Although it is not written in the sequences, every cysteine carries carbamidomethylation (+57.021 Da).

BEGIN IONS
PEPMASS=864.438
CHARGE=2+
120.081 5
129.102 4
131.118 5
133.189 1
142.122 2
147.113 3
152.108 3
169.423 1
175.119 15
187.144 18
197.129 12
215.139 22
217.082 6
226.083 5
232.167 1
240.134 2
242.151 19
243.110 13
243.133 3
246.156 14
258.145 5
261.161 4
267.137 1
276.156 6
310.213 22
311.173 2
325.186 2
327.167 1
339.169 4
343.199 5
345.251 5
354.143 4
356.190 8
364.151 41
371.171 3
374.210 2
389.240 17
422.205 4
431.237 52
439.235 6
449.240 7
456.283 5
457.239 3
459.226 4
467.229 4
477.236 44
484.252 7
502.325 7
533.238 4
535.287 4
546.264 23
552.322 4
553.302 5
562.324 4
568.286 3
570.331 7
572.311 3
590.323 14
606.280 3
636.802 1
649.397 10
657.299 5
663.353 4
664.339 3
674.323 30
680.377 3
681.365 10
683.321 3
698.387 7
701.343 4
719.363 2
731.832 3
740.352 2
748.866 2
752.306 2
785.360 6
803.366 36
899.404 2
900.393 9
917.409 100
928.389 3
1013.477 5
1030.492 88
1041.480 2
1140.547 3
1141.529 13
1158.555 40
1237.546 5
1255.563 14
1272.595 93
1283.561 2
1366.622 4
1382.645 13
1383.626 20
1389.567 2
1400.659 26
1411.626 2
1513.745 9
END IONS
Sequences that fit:
* LTLQNQLNEQDGQAR | 99%
Elemental formula: C70H118N24O27; Bond coverage: 12 of 14; From protein: Nuclease SbcCD subunit C (sbcC, A0A7H8UK62); Residues: 619-633; Protein's organism: Enterobacter cloacae; Precursor neutral mass: 1726.861 Da; Residues the ladder does not order: L1-T2, G12-Q13
Fragment matches: y1 = 175.119, y2 = 246.156, y4 = 431.237, y5 = 546.264, y6 = 674.323, y7 = 803.366, y8 = 917.409, y9 = 1030.492, y10 = 1158.555, y11 = 1272.595, y11^2 = 636.802, y12 = 1400.659, y13 = 1513.745, b2 = 215.139, b4 = 456.283, b5 = 570.331, b6 = 698.387, y6-17 = 657.299, y7-18 = 785.360, y8-18 = 899.404, y10-18 = 1140.547, y10-17 = 1141.529, y11-17 = 1255.563, y12-18 = 1382.645, y12-17 = 1383.626, y13-17^2 = 748.866, b2-18 = 197.129, b3-18 = 310.213, b5-17 = 553.302, b6-18 = 680.377, b6-17 = 681.365, a2 = 187.144, int. LQ = 242.151, int. QN = 243.110, int. TLQ-18 = 325.186, int. TLQ = 343.199, int. QNQ = 371.171, int. TLQN = 457.239, int. LQNQ = 484.252

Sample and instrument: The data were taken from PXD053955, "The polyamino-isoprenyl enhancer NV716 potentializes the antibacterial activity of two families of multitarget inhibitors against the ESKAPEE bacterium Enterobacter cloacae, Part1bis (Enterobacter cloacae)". The sample was sourced from Enterobacter cloacae. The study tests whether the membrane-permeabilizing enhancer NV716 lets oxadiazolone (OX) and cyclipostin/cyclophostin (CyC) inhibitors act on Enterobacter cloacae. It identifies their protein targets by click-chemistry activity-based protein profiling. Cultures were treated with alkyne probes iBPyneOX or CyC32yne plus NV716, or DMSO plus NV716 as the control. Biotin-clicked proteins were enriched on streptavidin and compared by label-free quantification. Sample conditions: strain: ATCC 23355; material: cell lysate; extract: streptavidin enrichment of click-labelled proteins. The proteins underwent trypsin digestion. Mass spectrometer: Q Exactive Plus. Note that fragments of known charge are reported as if singly charged.